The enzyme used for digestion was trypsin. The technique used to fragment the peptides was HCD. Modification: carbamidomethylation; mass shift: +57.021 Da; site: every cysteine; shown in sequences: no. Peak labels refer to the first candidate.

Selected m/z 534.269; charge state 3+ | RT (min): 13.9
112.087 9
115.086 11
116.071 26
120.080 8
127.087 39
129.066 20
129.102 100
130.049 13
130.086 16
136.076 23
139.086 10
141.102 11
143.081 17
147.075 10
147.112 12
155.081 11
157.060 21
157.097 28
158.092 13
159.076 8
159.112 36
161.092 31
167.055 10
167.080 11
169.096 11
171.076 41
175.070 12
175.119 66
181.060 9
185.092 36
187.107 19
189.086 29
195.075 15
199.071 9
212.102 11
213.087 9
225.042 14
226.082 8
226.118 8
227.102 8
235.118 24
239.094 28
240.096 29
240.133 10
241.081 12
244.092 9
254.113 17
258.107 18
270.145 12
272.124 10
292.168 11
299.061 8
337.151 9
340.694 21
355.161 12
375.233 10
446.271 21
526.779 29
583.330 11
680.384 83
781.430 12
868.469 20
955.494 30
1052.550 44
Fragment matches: 175.119 y1 +R | 375.233 y3 +SL | 446.271 y4 +A | 583.330 y5 +H | 292.168 y5^2+ | 680.384 y6 +P | 340.694 y6^2+ | 781.430 y7 +T | 868.469 y8 +S | 955.494 y9 +S | 1052.550 y10 +P | 526.779 y10^2+ | 187.107 b2 +VS | 158.092 y1-NH3 | 169.096 b2-H2O | 270.145 b3-H2O | 159.112 a2 | 254.113 internal SSP-H2O | 272.124 internal SSP | 112.087 Imm-R-NH3
Candidate peptides:
1. VSTSSSPSSTPHASLR - 99%
Modifications: none; Elemental formula: C65H109N21O26; Calculated monoisotopic mass: 1599.7853 Da; Cleavages seen: 10 of 15; Order not shown by the fragments: V1-S2, T3-S6, S14-L15